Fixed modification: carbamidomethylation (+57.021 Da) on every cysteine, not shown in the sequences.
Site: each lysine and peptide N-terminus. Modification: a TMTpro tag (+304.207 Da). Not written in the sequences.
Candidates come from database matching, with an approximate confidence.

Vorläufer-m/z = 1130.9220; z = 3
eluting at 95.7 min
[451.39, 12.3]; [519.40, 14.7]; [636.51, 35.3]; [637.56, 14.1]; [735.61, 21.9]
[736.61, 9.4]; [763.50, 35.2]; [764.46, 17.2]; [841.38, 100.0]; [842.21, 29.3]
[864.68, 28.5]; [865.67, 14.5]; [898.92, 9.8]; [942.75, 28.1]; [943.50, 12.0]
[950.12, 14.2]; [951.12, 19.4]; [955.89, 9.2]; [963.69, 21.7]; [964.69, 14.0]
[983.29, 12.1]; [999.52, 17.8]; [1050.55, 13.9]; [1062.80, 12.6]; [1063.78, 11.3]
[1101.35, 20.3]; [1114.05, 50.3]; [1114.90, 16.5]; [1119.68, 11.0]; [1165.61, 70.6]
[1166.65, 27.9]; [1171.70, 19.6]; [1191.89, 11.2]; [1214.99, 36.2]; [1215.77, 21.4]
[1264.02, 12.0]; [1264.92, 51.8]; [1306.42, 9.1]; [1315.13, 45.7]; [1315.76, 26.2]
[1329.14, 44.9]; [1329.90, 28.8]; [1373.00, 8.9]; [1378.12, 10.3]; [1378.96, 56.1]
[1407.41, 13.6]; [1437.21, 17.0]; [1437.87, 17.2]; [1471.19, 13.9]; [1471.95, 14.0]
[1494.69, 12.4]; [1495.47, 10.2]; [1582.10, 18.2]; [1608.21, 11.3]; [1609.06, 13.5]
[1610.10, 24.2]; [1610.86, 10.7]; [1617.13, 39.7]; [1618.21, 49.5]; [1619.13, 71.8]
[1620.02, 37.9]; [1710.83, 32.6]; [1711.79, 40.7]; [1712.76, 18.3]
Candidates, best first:
  VDEDSAEDTQSNDGKEVVEVGQK (0.99)
Molecular formula: C123[13C]21H235N31[15N]6O55
Mass error: +5.5 ppm
Matched intensity: 51%
Backbone bonds with an ion: 16 of 22
From protein: STE20-like serine/threonine-protein kinase (SLK, Q9H2G2)
Protein positions: 561-583
Precursor neutral mass: 3389.744 Da
Stretches of unproven order: E3-D4, S5-E7, T9-Q10, G14-K15, G21-Q22
Fragment assignments: [(451.39, "y1"), (519.40, "b2"), (636.51, "y3"), (637.56, "y3 isotope"), (735.61, "y4"), (736.61, "y4 isotope"), (763.50, "b4"), (764.46, "b4 isotope"), (841.38, "y10 2+"), (864.68, "y5"), (865.67, "y5 isotope"), (898.92, "y11 2+"), (955.89, "y12 2+"), (963.69, "y6"), (964.69, "y6 isotope"), (999.52, "y13 2+"), (1050.55, "b7"), (1062.80, "y7"), (1114.05, "y15 2+"), (1165.61, "b8"), (1166.65, "b8 isotope"), (1191.89, "y8"), (1214.99, "b17 2+"), (1315.13, "y19 2+"), (1329.14, "b19 2+"), (1437.21, "y21 2+"), (1471.19, "b22 2+"), (1494.69, "y22 2+"), (1710.83, "b13"), (1711.79, "b13 isotope")]

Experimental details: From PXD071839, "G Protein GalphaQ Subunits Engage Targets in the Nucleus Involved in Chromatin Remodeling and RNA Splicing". The biological material was derived from Homo sapiens. Conditions of this sample: strain: HEK293A; material: cells; extract: streptavidin pulldown of biotinylated proteins; multiplexed conditions: Galphaq(Q209L)-TurboID, Galphaq(wild type)-TurboID, TurboID-CaaX control. The sample was digested using trypsin. Spectra from Orbitrap Fusion, fragmentation method CID. Fragments were measured at unit resolution, so match them within 0.5 m/z.